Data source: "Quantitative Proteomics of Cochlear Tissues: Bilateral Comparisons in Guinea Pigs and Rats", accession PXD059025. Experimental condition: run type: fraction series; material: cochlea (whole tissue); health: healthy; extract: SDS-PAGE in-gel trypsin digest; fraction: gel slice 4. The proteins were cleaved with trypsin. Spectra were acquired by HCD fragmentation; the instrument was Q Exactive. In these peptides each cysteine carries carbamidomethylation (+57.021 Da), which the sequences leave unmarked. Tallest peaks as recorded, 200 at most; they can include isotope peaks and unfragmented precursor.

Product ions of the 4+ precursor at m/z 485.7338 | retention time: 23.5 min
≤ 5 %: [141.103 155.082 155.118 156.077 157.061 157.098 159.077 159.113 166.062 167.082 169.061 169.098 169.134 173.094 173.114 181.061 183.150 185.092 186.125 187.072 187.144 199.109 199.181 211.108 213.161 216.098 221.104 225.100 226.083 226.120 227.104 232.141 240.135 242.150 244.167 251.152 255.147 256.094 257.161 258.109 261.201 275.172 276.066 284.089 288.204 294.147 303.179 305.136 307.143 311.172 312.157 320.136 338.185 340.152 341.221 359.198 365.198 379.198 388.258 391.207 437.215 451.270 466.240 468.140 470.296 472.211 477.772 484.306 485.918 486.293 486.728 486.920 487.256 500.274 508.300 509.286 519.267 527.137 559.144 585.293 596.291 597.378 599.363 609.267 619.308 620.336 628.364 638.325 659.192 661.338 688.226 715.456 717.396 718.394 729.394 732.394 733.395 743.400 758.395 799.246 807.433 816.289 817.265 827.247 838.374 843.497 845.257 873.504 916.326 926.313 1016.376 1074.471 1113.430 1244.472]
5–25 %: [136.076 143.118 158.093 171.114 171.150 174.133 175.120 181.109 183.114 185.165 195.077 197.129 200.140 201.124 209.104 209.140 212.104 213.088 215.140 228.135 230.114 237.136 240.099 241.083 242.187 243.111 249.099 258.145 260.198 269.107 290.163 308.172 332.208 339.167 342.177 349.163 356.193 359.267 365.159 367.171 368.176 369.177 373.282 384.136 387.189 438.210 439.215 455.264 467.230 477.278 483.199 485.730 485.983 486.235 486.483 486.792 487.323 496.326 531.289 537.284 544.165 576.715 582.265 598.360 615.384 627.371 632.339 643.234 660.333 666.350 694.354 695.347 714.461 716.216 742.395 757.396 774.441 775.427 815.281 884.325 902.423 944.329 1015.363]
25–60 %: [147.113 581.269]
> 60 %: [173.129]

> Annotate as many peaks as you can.
147.11 (y1) | 260.20 (y2) | 359.27 (y3) | 496.33 (y4) | 627.37 (y5) | 742.40 (y6) | 902.42 (y7) | 1074.47 (y9) | 201.12 (b2) | 638.33 (b6) | 242.19 (y2-H2O) | 183.11 (b2-H2O) | 173.13 (a2) | 485.73 (prec++++) | 308.17 (internal HAV) | 349.16 (internal TQH-H2O) | 367.17 (internal TQH) | 368.18 (internal MHV) | 384.14 (internal DMH) | 437.22 (internal HAVE) | 438.21 (internal TQHA) | 466.24 (internal VTQH) | 544.17 (internal CDMH) | 174.13 (a2 isotope) | 261.20 (y2 isotope) | 369.18 (internal MHV isotope) | 439.22 (internal TQHA isotope) | 485.98 (prec++++ isotope) | 486.24 (prec++++ 2nd isotope) | 486.48 (prec++++ 3rd isotope) | 743.40 (y6 isotope)

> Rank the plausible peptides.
{"TVTQHAVEGDCDMHVLK": "confident"}

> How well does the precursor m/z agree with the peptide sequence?
The error is +6.9 ppm relative to the theoretical m/z of 485.7305.

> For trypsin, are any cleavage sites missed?
Zero missed sites.

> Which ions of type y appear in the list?
y1, y2, y3, y4, y5, y6, y7 and y9.